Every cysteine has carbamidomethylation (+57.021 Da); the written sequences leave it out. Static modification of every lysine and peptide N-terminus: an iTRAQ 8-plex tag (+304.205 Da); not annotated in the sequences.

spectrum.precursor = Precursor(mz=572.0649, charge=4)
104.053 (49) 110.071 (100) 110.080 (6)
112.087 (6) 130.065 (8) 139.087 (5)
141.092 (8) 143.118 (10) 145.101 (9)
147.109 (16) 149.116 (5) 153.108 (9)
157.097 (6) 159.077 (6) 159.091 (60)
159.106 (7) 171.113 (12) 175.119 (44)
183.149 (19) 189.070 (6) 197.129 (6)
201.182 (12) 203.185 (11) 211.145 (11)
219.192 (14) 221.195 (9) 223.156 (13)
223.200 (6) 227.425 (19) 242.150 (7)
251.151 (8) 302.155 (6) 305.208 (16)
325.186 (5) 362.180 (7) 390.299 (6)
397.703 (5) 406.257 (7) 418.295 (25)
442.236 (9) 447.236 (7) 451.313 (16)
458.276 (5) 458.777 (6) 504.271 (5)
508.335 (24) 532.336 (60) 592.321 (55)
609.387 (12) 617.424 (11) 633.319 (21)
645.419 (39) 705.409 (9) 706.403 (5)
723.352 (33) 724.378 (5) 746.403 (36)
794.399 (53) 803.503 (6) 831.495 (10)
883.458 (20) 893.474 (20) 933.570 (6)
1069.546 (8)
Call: TADMAVMGLASPLNTGK
Confidence: near certain
Elemental formula: C84[13C]14H169N25[15N]2O30S2 | Calculated monoisotopic mass: 2284.2380 Da | Mass error: -3.3 ppm | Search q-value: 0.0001
Interpreted peaks:
* 104.053 = immonium M
* 242.150 = int(GLA)
* 305.208 = whole tag
* 325.186 = int(PLN)
* 406.257 = b1
* 451.313 = y1
* 458.276 = y6-H2O++
* 458.777 = y6-NH3++
* 508.335 = y2
* 592.321 = b3
* 609.387 = y3
* 705.409 = y4-H2O
* 706.403 = y4-NH3
* 723.352 = b4
* 794.399 = b5
* 893.474 = b6
* 933.570 = y6
Likely interfering peptide: INLWHLEITDR (3+, m/z 571.99): y1 175.119, b2 532.336, y5 633.319, b3 645.419, y6 746.403, b4 831.495, y7 883.458

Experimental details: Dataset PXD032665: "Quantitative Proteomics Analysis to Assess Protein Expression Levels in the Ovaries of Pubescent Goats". Sampled organism(s): Capra hircus. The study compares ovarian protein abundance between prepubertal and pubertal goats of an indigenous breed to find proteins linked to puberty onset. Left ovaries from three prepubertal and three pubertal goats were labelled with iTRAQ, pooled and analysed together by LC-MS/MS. Conditions of this sample: strain: Anhui white goat; material: ovary; itraq mix: prepubertal and pubertal ovaries. Digestion of the proteins employed trypsin. Mass spectrometer used: Q Exactive HF.